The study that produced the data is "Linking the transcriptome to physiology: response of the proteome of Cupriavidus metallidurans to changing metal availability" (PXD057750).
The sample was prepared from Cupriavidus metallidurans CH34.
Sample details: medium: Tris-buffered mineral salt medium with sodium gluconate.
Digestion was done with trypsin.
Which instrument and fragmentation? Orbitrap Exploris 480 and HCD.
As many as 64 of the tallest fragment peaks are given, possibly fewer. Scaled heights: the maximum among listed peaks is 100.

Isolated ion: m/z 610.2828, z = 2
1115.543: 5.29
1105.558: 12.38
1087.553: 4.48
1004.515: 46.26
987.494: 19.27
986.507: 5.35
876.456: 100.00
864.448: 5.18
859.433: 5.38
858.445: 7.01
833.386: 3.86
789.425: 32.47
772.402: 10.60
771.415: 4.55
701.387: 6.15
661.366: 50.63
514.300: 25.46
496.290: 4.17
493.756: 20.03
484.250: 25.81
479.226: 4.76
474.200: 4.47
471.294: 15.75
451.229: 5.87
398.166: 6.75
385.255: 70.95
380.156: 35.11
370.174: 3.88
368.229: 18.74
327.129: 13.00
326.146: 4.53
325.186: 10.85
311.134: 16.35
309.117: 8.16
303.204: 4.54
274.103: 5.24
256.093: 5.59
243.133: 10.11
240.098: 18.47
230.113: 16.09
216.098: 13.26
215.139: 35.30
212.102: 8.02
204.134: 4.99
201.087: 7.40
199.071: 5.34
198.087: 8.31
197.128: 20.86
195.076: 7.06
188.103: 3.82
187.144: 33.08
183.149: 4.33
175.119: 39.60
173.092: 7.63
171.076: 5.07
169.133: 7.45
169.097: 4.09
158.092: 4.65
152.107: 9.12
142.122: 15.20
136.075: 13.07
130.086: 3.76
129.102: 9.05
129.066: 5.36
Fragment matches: 175.119 (y1 +R); 484.250 (y4 +PPD); 833.386 (y7 +FSD); 274.103 (b3 +ADS); 158.092 (y1-NH3); 370.174 (y3-NH3); 256.093 (b3-H2O)
Rank 1: ADSLFSDPPDR
Probability: 90%
PTMs: none | Calculated mass: 1218.5517 Da | Backbone bonds with an ion: 4 of 10 | Source protein: Replication-associated recombination protein A (ycaJ, Q1LQJ6) | Measured neutral mass: 1218.551 Da